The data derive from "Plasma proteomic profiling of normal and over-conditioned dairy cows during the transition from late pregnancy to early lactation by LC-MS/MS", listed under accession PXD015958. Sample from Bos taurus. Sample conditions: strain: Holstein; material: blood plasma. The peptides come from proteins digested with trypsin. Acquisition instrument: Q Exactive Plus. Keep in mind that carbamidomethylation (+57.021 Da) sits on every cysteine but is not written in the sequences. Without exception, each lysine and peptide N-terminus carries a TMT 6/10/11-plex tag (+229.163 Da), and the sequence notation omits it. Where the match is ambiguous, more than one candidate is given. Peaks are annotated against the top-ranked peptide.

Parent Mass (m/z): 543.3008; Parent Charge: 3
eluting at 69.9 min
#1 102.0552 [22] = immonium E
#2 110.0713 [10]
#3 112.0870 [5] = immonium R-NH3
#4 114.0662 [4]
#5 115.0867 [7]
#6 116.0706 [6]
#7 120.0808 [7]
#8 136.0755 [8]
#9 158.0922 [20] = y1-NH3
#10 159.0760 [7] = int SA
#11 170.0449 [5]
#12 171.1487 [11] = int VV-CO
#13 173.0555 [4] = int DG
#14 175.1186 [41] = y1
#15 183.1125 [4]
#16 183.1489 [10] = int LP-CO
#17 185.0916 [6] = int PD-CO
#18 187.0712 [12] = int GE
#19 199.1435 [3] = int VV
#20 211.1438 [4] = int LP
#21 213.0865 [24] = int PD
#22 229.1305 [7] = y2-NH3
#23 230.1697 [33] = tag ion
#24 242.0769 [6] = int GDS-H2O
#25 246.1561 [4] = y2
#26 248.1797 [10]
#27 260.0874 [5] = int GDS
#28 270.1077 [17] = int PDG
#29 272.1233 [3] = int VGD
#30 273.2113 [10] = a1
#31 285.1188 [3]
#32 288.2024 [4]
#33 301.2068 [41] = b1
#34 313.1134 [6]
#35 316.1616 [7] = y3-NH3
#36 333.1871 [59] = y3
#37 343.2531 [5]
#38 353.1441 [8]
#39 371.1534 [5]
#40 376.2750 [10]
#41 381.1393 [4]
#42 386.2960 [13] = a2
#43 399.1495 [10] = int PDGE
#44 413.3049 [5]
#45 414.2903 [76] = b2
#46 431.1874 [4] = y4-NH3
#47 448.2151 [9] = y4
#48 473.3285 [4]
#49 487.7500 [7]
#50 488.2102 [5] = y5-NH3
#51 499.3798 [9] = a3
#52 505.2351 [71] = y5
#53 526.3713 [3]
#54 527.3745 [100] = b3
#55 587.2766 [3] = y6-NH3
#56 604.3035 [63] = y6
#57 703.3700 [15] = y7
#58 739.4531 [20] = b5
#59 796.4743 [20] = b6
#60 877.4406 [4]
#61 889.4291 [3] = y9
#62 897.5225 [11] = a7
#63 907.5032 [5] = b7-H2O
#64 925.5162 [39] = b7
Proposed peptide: AILPDGEVVGDSAR [0.99]
Modifications: only the fixed ones
Formula: C67[13C]4H119N18[15N]O24
Calculated monoisotopic mass: 1626.8780 Da
Backbone bonds with an ion: 12 of 13
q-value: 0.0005
From protein: Alpha-2-macroglobulin (A2M, Q7SIH1)
Residues: 544-557
Species: Bos taurus
Measured neutral mass: 1626.881 Da
Termini: one end was not made by the enzyme
Order not fixed by the main ion series: P4-D5